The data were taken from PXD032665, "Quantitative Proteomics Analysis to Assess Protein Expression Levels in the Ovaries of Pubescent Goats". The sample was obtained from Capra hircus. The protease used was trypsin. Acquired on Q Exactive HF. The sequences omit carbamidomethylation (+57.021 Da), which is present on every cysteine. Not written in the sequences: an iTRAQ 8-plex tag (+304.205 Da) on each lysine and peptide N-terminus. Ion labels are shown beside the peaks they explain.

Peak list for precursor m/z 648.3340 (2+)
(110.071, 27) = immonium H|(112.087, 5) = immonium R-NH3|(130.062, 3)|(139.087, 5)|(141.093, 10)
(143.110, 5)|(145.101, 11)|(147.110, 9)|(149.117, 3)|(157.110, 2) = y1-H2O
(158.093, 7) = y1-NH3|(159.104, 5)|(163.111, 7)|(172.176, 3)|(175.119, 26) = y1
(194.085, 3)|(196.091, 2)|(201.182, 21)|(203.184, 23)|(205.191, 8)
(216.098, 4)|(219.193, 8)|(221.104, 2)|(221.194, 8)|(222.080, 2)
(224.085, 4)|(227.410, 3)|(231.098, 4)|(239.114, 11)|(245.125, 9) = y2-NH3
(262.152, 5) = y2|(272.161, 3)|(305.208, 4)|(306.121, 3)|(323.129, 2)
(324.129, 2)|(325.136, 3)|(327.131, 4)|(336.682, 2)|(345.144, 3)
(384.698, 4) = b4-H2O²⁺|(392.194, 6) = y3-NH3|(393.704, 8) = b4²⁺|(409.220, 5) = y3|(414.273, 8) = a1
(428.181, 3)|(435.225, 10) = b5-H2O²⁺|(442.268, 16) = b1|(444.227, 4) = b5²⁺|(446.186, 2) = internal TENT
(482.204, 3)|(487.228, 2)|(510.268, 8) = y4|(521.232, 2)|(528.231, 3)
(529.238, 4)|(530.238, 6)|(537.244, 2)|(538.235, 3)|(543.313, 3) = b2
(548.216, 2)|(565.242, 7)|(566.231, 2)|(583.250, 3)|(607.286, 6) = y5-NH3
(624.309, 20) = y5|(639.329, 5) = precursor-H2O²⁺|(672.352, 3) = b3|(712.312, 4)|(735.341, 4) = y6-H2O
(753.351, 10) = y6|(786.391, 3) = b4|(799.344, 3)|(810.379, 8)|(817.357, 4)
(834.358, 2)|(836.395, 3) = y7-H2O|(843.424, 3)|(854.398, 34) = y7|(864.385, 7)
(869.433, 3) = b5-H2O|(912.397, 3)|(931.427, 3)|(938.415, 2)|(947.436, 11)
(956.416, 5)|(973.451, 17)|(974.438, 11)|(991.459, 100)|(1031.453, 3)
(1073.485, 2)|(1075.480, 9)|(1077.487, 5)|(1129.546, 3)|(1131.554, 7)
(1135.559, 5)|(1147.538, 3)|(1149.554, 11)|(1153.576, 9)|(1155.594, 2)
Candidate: HTENTFSR
Est. probability: 99%
Modified residues: only the fixed ones | Monoisotopic mass: 1294.6573 Da | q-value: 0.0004 | Neutral mass: 1294.653 Da | Order not fixed by the main ion series: none